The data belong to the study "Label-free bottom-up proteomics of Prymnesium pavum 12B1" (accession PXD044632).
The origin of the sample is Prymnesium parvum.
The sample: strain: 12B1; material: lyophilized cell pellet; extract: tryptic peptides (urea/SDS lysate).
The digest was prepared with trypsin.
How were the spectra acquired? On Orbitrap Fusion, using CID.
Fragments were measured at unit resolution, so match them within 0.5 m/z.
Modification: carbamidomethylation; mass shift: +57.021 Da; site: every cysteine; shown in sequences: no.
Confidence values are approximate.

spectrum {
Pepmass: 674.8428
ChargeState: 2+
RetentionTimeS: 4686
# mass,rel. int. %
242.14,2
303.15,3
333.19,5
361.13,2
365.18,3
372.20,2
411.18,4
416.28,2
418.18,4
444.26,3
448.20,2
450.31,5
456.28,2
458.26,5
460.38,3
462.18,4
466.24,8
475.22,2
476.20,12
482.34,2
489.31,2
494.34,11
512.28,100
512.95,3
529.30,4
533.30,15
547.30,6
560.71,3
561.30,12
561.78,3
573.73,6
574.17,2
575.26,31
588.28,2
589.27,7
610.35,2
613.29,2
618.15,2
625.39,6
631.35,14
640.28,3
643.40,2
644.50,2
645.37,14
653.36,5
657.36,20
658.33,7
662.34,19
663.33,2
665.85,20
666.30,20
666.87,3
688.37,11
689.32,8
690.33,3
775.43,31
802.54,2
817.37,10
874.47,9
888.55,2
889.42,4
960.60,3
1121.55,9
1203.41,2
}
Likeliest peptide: QLFASIAEADQR
Match probability: 0.90
Chemical formula: C58H93N17O20 | Monoisotopic mass: 1347.6783 Da | Precursor error: -5.4 ppm | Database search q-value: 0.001 | Protein's organism: Prymnesium parvum | Residues the ladder does not order: Q1-L2, I6-A7, Q11-R12
Explained peaks: b2 (242.14); y2 (303.15); a3 (361.13); b3-NH3 (372.20); y3 (418.18); b4 (460.38); y4 (489.31); b5-H2O (529.30); b5 (547.30); y5 (618.15); b6-NH3 (643.40); parent-H2O²⁺ (665.85); y7 (802.54); y8 (889.42); y9 (960.60)